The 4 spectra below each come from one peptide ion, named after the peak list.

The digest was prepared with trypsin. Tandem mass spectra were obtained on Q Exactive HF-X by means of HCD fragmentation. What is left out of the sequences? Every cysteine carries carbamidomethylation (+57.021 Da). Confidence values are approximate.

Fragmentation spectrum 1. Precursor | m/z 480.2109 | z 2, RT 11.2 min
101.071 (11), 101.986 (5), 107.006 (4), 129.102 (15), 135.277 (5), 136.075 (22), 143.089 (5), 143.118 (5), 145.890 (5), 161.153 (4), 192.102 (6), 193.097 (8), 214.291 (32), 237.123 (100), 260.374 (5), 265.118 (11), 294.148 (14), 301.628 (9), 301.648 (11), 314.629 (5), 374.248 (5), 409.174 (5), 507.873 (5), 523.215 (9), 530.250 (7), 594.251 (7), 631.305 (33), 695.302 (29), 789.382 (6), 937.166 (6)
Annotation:
294.148  y2+
409.174  y3+
523.215  y4+
594.251  y5+
695.302  y6+
265.118  b2+
129.102  y1-H2O+
631.305  y6-CH4SO+
237.123  a2+
136.075  immonium Y
Sequence: TYTANDM(ox)K (firm, 99%)
PTMs: oxidation on M7 | Elemental formula: C39H62N10O16S | Calculated monoisotopic mass: 958.4066 Da | Matched intensity: 62% | Neutral mass: 958.407 Da

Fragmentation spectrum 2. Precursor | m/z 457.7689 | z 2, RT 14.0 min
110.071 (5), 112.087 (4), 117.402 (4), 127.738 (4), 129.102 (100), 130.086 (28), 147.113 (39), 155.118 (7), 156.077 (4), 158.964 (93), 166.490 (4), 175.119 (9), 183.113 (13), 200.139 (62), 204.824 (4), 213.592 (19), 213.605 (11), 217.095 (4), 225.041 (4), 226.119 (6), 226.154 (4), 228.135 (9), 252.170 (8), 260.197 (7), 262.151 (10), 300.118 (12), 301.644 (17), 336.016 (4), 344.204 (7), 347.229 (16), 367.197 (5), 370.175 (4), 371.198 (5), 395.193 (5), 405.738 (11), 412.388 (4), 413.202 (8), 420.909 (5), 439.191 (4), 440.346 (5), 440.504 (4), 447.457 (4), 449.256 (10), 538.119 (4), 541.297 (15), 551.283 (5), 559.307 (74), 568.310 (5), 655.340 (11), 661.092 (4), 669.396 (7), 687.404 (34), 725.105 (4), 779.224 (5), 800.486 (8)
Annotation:
147.113  y1+
260.197  y2+
347.229  y3+
559.307  y5+
687.404  y6+
344.204  y6++
800.486  y7+
228.135  b2+
568.310  b5+
655.340  b6+
129.102  y1-H2O+
130.086  y1-NH3+
541.297  y5-H2O+
669.396  y6-H2O+
551.283  b5-NH3+
200.139  a2+
449.256  precursor-NH3++
226.154  int. KP
300.118  int. PDS
413.202  int. PDSI
Sequence: NLKPDSIK (good, 90%)
PTMs: none | Elemental formula: C40H71N11O13 | Calculated monoisotopic mass: 913.5233 Da | Matched intensity: 60% | Neutral mass: 913.523 Da

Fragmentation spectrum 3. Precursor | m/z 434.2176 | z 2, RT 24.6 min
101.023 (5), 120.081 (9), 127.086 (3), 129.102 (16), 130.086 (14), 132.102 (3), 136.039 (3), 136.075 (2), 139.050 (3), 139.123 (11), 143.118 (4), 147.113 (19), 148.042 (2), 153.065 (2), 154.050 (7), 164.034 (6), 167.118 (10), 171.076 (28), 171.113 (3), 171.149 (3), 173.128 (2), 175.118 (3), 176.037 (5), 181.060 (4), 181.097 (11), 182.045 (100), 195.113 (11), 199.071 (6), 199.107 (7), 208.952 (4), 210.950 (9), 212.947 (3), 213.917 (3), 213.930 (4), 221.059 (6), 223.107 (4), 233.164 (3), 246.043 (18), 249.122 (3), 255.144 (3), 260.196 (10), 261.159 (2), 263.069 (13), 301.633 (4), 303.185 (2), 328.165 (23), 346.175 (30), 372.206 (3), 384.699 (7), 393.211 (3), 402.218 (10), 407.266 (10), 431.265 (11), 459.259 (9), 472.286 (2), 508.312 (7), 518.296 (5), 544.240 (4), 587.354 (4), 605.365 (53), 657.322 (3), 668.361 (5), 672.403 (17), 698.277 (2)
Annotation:
147.113  y1+
260.196  y2+
407.266  y3+
508.312  y4+
605.365  y5+
303.185  y5++
263.069  b2+
129.102  y1-H2O+
130.086  y1-NH3+
587.354  y5-H2O+
199.071  b2-CH4SO+
544.240  b5-CH4SO+
657.322  b6-CH4SO+
402.218  precursor-CH4SO++
328.165  int. PTF-H2O
346.175  int. PTF
459.259  int. PTFI
120.081  immonium F
Sequence: DM(ox)PTFIK (good, 90%)
PTMs: oxidation on M2 | Elemental formula: C39H62N8O12S | Calculated monoisotopic mass: 866.4208 Da | Matched intensity: 41% | Neutral mass: 866.421 Da

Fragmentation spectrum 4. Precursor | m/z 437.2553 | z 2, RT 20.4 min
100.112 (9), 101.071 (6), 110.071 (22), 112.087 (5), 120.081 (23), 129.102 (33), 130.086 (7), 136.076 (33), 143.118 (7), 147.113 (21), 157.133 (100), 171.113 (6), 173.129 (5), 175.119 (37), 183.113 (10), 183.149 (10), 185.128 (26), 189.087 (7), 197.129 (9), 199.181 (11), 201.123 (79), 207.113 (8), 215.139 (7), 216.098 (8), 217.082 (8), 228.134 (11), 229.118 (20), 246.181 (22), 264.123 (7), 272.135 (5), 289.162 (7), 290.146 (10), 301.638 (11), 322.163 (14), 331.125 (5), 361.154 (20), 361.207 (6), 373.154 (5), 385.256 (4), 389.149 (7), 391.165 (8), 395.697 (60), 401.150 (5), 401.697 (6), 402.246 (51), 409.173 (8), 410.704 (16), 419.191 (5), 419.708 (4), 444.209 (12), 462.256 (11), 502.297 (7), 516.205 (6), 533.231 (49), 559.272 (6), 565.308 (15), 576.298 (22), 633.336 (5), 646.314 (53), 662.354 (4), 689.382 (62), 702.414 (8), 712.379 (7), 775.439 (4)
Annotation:
147.113  y1+
246.181  y2+
361.207  y3+
462.256  y4+
576.298  y5+
689.382  y6+
185.128  b2+
129.102  y1-H2O+
130.086  y1-NH3+
559.272  y5-NH3+
157.133  a2+
331.125  int. NTD
444.209  int. LNTD
Sequence: AILNTDVK (firm, 98%)
PTMs: none | Elemental formula: C38H68N10O13 | Calculated monoisotopic mass: 872.4967 Da | Matched intensity: 31% | Neutral mass: 872.496 Da